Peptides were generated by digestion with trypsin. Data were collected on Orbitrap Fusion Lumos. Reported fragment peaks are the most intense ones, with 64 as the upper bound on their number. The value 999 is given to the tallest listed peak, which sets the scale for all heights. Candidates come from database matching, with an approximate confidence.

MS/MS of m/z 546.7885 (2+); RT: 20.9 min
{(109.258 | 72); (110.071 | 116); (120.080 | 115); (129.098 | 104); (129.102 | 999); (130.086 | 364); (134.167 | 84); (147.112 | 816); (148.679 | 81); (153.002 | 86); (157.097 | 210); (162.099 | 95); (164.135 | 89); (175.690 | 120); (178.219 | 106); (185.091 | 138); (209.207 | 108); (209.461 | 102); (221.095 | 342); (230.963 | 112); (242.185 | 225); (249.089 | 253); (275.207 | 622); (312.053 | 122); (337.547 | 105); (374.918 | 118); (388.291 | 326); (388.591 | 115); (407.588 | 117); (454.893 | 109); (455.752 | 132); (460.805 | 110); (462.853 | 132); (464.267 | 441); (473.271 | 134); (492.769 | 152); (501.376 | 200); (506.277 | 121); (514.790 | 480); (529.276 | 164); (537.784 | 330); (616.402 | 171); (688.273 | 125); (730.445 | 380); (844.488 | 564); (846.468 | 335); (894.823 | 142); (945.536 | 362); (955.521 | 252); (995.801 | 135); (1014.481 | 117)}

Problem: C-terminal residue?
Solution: The residue is lysine (K).

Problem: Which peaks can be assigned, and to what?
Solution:
- y1-H2O, 129.10
- y1-NH3, 130.09
- y1, 147.11
- b2-CH4SO, 185.09
- a2, 221.10
- int. LK, 242.19
- b2, 249.09
- y2, 275.21
- y3, 388.29
- y8-H2O++, 464.27
- y8++, 473.27
- y4, 501.38
- precursor-CH4SO++, 514.79
- precursor-H2O++, 537.78
- y5, 616.40
- y6, 730.45
- y7, 844.49
- y8, 945.54

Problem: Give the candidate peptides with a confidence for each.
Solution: M[Oxidation]TNNDILKK
Match confidence: confident

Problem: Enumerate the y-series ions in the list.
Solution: y1, y2, y3, y4, y5, y6, y7 and y8.

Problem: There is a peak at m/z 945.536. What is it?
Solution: That peak, m/z 945.536, is y8: the last 8 residues (TNNDILKK), charge 1+.

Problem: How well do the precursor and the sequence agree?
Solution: The calculated m/z comes out at 546.7895, for an error of -1.9 ppm.